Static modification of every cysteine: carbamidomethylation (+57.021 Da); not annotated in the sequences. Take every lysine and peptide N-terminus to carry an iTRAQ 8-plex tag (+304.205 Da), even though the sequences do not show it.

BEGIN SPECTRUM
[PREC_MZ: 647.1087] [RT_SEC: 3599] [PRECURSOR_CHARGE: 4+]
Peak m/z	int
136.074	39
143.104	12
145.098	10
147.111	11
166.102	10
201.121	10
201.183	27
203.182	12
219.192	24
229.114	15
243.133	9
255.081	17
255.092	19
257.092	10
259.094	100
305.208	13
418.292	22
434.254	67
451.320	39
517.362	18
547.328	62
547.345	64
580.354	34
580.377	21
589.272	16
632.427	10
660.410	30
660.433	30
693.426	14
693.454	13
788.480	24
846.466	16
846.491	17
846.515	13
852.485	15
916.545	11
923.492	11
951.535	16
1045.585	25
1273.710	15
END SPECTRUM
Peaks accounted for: 451.320 y1 +K; 580.354 y2 +E; 693.454 y3 +L; 951.535 y5 +EE; 434.254 b1 +E; 547.345 b2 +L; 660.433 b3 +I; 788.480 b4 +Q; 916.545 b5 +Q; 1045.585 b6 +E; 1273.710 b8 +LD; 632.427 a3; 243.133 EL internal; 259.094 EE internal; 136.074 Y immonium
Best candidate: ELIQQELDYVVEELEK
Estimated probability: 0.99
Chemical formula: C102[13C]14H189N25[15N]2O38
Share of listed intensity explained: 53%
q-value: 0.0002
Source protein: aspartate kinase (Ahy_B06g084527, A0A444YS48)
Measured neutral mass: 2584.406 Da

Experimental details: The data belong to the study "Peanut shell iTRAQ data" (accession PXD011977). The sample was sourced from Arachis hypogaea. Recorded for this sample: run type: fraction series; material: shell; extract: high-pH reversed-phase peptide fraction; itraq channels: mixed treatment conditions. The digestion used trypsin. Acquired on TripleTOF 5600.